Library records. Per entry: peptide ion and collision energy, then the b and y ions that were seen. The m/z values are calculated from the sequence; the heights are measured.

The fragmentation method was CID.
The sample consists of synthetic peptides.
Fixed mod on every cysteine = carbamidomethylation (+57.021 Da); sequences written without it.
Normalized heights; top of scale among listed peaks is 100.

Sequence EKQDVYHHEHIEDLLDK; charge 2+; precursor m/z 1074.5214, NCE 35
375.2238/3 y3
386.2034/1 b3
488.3079/20 y4
501.2303/3 b4
600.2988/2 b5
603.3348/5 y5
693.3441/1 y11++
732.3774/5 y6
763.3621/2 b6
824.4099/5 y13++
830.8712/3 b13++
845.4615/5 y7
887.4132/8 b14++
900.4210/11 b7
943.9552/25 b15++
945.9527/9 y15++
982.5204/11 y8
1001.4687/100 b16++
1037.4799/5 b8
1111.5630/5 y9
1166.5225/7 b9
1248.6219/17 y10
1303.5814/4 b10
1385.6808/14 y11
1416.6655/4 b11
1545.7081/5 b12
1548.7441/9 y12
1647.8125/8 y13
1660.7350/12 b13
1773.8191/3 b14

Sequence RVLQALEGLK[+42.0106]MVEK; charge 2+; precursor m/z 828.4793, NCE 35
256.1768/2 b2
276.1554/10 y2
369.2609/5 b3
375.2238/17 y3
405.7452/2 b7++
423.7413/1 y7++
488.2626/2 y8++
490.7980/2 b9++
497.3195/15 b4
506.2643/29 y4
544.8046/5 y9++
568.3566/16 b5
575.8508/38 b10++
580.3232/2 y10++
641.3710/15 b11++
644.3525/1 y11++
676.3698/25 y5
681.4406/30 b6
690.9052/4 b12++
700.8945/3 y12++
750.4287/12 y13++
755.4265/7 b13++
789.4539/9 y6
810.4832/100 b7
846.4753/35 y7
867.5047/15 b8
975.5179/14 y8
980.5887/51 b9
1088.6021/9 y9
1150.6942/89 b10
1159.6392/7 y10
1281.7347/71 b11
1287.6978/3 y11
1380.8032/72 b12
1400.7817/2 y12
1499.8502/4 y13
1509.8457/53 b13

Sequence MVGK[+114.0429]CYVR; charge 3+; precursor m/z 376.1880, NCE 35
175.1190/4 y1
231.1162/12 b2
265.6414/4 b4++
274.1874/7 y2
299.1443/4 y4++
345.6567/6 b5++
420.2133/6 y5++
427.1884/2 b6++
437.2507/9 y3
448.7240/100 y6++
498.2582/46 y7++
597.2814/6 y4

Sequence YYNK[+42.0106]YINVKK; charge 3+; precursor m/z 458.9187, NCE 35
147.1128/2 y1
244.6632/2 y4++
275.2078/1 y2
301.2052/2 y5++
327.1339/9 b2
374.2762/7 y3
382.7369/3 y6++
441.1768/2 b3
444.2185/3 b6++
467.7896/4 y7++
488.3191/15 y4
524.8111/100 y8++
601.4032/6 y5
606.3428/31 y9++
611.2824/8 b4
764.4665/4 y6
774.3457/10 b5

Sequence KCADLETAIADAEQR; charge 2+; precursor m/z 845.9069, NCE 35
289.1329/8 b2
303.1775/18 y2
360.1700/8 b3
432.2201/12 y3
475.1969/29 b4
503.2572/100 y4
537.2684/6 b10++
552.2700/2 y10++
588.2810/12 b5
594.7819/2 b11++
608.8120/4 y11++
618.2842/43 y5
630.3005/2 b12++
666.3255/20 y12++
689.3213/94 y6
701.8441/4 y13++
717.3236/37 b6
781.8594/61 y14++
802.4053/98 y7
818.3713/43 b7
873.4424/45 y8
889.4084/27 b8
974.4902/90 y9
1002.4924/41 b9
1073.5295/25 b10
1103.5327/78 y10
1188.5565/69 b11
1216.6168/69 y11
1259.5936/6 b12
1331.6438/18 y12
1388.6362/31 b13
1402.6809/43 y13
1516.6948/4 b14
1562.7115/37 y14

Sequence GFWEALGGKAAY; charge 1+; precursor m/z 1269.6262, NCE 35
452.2504/2 y4
509.2718/3 y5
520.2191/2 b4
566.2933/10 y6
591.2562/7 b5
679.3774/8 y7
704.3402/21 b6
750.4145/9 y8
761.3617/11 b7
818.3832/20 b8
879.4570/3 y9
946.4781/15 b9
1017.5153/89 b10
1065.5364/7 y10
1088.5524/100 b11

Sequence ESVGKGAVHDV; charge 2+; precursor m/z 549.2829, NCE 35
233.1132/2 y2
279.6477/1 b6++
370.1721/11 y3
391.7114/2 y8++
433.2299/12 b9++
441.2456/8 y9++
469.2405/2 y4
484.7616/7 y10++
490.7434/33 b10++
501.2667/3 b5
540.2776/100 y5
597.2991/11 y6
629.3253/1 b7
725.3940/2 y7
728.3937/6 b8
782.4155/10 y8
865.4526/2 b9
881.4839/2 y9

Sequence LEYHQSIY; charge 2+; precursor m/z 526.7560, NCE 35
182.0812/48 y1
243.1339/7 b2
295.1652/5 y2
336.1610/1 b5++
379.6770/5 b6++
382.1973/4 y3
405.6927/4 y6++
406.1973/7 b3
436.2191/44 b7++
470.2140/2 y7++
510.2558/11 y4
543.2562/5 b4
647.3148/2 y5
671.3148/5 b5
758.3468/14 b6
810.3781/15 y6
871.4308/100 b7
939.4207/2 y7

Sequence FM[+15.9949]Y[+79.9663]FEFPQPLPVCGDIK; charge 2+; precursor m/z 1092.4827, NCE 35
432.2453/1 y4
538.1407/5 b3
592.2759/4 y5
685.2092/5 b4
685.8605/2 y12++
750.3818/3 y13++
788.3971/28 y7
814.2518/12 b5
901.4811/3 y8
945.4308/3 y15++
961.3202/19 b6
998.5339/100 y9
1018.9485/2 y16++
1058.3729/3 b7
1126.5925/1 y10
1186.4315/9 b8
1223.6453/50 y11
1370.7137/15 y12
1396.5684/17 b10
1493.6211/1 b11
1499.7562/3 y13
1592.6896/2 b12
1646.8247/2 y14
1809.7416/1 b14
1924.7686/1 b15

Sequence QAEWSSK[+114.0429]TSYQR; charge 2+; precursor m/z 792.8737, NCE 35
303.1775/20 y2
329.1456/12 b3
466.2408/31 y3
492.2489/13 y7++
515.2249/4 b4
516.7409/5 b8++
535.7649/10 y8++
553.2729/70 y4
602.2569/7 b5
628.8046/53 y9++
641.7886/1 b10++
654.3206/100 y5
689.2889/9 b6
693.3259/40 y10++
705.8179/4 b11++
728.8444/56 y11++
896.4584/38 y6
931.4268/13 b7
983.4905/50 y7
1032.4745/16 b8
1070.5225/71 y8
1119.5065/10 b9
1256.6018/28 y9
1282.5698/6 b10
1385.6444/6 y10
1410.6284/7 b11